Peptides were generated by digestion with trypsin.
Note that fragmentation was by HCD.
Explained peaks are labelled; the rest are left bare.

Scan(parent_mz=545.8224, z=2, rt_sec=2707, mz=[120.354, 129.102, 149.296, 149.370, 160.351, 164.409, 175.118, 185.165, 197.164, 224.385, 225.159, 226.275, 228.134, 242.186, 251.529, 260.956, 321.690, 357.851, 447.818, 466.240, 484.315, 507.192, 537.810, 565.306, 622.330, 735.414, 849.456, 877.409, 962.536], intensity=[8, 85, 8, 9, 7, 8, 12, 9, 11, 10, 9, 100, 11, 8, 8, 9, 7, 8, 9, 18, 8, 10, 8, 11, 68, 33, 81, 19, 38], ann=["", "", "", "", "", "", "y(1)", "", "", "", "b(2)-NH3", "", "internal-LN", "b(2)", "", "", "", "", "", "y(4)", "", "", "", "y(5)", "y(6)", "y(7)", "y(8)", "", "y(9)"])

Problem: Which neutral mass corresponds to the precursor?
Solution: 1089.630 Da, from (m/z − 1.00728) × 2.

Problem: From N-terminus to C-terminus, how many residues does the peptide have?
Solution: 10 residues in total.

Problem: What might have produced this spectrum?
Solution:
1. KLNLGVGAYR (0.99)

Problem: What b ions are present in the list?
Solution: b2.

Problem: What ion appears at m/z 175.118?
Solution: m/z: 175.118 | Ion: y(1) | Description: the last residue (R), charge 1+

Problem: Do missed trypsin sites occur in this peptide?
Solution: Total missed: 1 (after K1).